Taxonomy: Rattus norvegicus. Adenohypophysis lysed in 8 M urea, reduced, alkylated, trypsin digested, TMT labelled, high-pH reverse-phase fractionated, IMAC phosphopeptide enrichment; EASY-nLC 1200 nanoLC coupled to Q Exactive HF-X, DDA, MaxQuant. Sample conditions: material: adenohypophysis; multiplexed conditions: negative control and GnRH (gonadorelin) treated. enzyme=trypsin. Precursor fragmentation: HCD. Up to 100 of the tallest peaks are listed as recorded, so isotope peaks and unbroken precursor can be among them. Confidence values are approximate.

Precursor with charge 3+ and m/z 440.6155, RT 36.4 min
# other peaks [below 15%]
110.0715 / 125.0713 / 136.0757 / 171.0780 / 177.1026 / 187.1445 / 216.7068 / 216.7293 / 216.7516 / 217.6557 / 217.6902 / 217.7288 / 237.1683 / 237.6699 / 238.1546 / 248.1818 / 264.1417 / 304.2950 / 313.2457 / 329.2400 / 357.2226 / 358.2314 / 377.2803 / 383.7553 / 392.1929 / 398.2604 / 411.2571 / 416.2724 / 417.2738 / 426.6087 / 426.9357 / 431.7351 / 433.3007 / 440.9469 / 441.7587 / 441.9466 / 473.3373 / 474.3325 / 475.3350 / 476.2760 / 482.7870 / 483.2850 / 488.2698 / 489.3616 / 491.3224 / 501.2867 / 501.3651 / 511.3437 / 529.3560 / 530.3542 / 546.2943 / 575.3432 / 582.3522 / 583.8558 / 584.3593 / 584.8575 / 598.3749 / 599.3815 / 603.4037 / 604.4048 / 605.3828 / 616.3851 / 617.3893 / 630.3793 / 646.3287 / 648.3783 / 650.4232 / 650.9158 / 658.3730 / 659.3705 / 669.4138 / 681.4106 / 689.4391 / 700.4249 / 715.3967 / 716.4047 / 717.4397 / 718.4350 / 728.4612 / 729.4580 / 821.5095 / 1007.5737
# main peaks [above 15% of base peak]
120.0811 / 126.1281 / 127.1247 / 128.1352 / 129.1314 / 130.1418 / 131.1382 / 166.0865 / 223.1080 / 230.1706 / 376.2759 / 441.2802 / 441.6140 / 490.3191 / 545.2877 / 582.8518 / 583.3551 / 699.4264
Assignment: (+229.16)-VSISTLNK(+229.16)
Confidence in the match: firm, 99%
Competing matches: none
Modifications: a TMT 6/10/11-plex tag on the N-terminus and a TMT 6/10/11-plex tag on K8
Molecular formula: C53[13C]8H108N12[15N]2O17
Theoretical neutral mass: 1318.8226 Da
Error: +1.6 ppm
Bonds covered: 7 of 7
Protein match: Neuronal growth regulator 1 (Negr1, Q9Z0J8)
Neutral mass: 1318.825 Da
Order taken from the database: none
Ion assignments: 376.28 [y1+] | 490.32 [y2+] | 603.40 [y3+] | 329.24 [b1+] | 416.27 [b2+] | 529.36 [b3+] | 616.39 [b4+] | 717.44 [b5+] | 398.26 [b2-H2O+] | 511.34 [b3-H2O+] | 598.37 [b4-H2O+] | 699.43 [b5-H2O+] | 501.37 [a3+] | 689.44 [a5+] | 230.17 [tag ion] | 126.13 [reporter] | 127.12 [reporter] | 128.14 [reporter] | 129.13 [reporter] | 130.14 [reporter] | 131.14 [reporter] | 377.28 [y1+ M+1] | 417.27 [b2+ M+1] | 491.32 [y2+ M+1] | 530.35 [b3+ M+1] | 599.38 [b4-H2O+ M+1] | 604.40 [y3+ M+1] | 617.39 [b4+ M+1] | 700.42 [b5-H2O+ M+1]